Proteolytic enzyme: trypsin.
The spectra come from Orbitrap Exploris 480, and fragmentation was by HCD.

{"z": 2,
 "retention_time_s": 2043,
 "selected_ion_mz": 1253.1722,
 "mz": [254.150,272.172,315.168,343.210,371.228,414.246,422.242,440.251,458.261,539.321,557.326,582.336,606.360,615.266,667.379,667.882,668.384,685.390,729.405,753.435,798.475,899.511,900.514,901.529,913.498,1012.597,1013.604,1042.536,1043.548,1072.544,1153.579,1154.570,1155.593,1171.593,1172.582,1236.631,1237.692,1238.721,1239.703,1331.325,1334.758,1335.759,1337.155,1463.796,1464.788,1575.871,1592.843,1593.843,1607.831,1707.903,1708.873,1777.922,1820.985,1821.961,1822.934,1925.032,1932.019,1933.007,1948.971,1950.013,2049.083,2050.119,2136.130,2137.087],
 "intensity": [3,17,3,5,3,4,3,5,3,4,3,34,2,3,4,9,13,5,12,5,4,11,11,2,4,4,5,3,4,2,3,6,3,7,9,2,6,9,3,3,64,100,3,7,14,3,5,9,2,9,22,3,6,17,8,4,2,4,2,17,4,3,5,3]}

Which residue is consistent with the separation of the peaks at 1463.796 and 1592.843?
Gap: 129.047 | Match: glutamate (E) | Residue mass: 129.043

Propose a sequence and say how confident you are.
- LTGVSVQLDEEPPQLGLFPAAAPR [99%]

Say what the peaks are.
m/z 254.150: b3-18
m/z 272.172: y2
m/z 315.168: int. SVQ
m/z 343.210: y3
m/z 371.228: b4
m/z 414.246: y4
m/z 440.251: b5-18
m/z 458.261: b5
m/z 539.321: b6-18
m/z 557.326: b6
m/z 582.336: y6
m/z 606.360: int. PPQLGL
m/z 667.379: b7-18
m/z 667.882: y13^2+
m/z 668.384: y13^2+ 13C
m/z 685.390: b7
m/z 729.405: y7
m/z 798.475: b8
m/z 899.511: y9
m/z 900.514: y9 13C
m/z 913.498: b9
m/z 1012.597: y10
m/z 1013.604: y10 13C
m/z 1042.536: b10
m/z 1153.579: b11-18
m/z 1154.570: b11-17
m/z 1171.593: b11
m/z 1237.692: y12
m/z 1334.758: y13
m/z 1335.759: y13 13C
m/z 1463.796: y14
m/z 1592.843: y15
m/z 1593.843: y15 13C

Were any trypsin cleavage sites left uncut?
No missed cleavages.

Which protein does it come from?
DNA polymerase IV (dinB, A0AAE6KRW0), residues 330 to 353.

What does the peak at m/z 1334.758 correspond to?
The peak at m/z 1334.758 belongs to y13, i.e. the last 13 residues (PPQLGLFPAAAPR), charge 1+.

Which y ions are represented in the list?
y2, y3, y4, y6, y7, y9, y10, y12, y13, y14 and y15.